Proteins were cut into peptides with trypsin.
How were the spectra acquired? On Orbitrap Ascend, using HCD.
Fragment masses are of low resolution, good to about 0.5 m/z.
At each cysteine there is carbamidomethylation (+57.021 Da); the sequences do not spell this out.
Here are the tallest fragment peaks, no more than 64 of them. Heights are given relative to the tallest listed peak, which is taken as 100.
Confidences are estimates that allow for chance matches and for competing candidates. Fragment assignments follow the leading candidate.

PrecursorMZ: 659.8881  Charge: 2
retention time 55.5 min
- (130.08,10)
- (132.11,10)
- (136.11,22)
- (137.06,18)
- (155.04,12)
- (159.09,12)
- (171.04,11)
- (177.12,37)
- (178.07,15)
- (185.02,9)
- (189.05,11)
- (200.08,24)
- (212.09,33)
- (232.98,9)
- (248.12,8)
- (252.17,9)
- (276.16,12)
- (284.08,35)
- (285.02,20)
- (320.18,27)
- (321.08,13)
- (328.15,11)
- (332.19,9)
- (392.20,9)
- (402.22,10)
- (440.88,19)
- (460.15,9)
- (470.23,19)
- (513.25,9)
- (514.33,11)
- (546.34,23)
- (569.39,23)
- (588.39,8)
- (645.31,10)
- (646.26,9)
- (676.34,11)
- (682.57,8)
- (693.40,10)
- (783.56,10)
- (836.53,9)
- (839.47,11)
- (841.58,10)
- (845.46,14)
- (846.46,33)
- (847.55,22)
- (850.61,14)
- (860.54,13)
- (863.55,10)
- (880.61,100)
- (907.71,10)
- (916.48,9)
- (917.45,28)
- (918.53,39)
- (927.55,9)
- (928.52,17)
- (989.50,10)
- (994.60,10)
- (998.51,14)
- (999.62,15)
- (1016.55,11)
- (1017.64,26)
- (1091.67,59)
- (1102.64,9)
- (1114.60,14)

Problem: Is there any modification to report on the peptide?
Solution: Yes, namely a heavy SILAC label on R12.

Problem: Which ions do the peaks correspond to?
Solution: [(185.02, "y1 +R(+10.01)"), (470.23, "y4 +TIA"), (569.39, "y5 +V"), (682.57, "y6 +L"), (783.56, "y7 +T"), (880.61, "y8 +P"), (440.88, "y8++"), (994.60, "y9 +N"), (1091.67, "y10 +P"), (546.34, "y10++"), (863.55, "y8-NH3"), (200.08, "a2")]

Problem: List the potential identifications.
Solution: NLPNPTLVTIAR(+10.01)
Assignment confidence: 99%

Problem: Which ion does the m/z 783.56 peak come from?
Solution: The peak at m/z 783.56 belongs to y7, i.e. the last 7 residues (TLVTIAR), charge 1+.

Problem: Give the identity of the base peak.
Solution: The peak at m/z 880.61 belongs to y8, i.e. the last 8 residues (PTLVTIAR), charge 1+.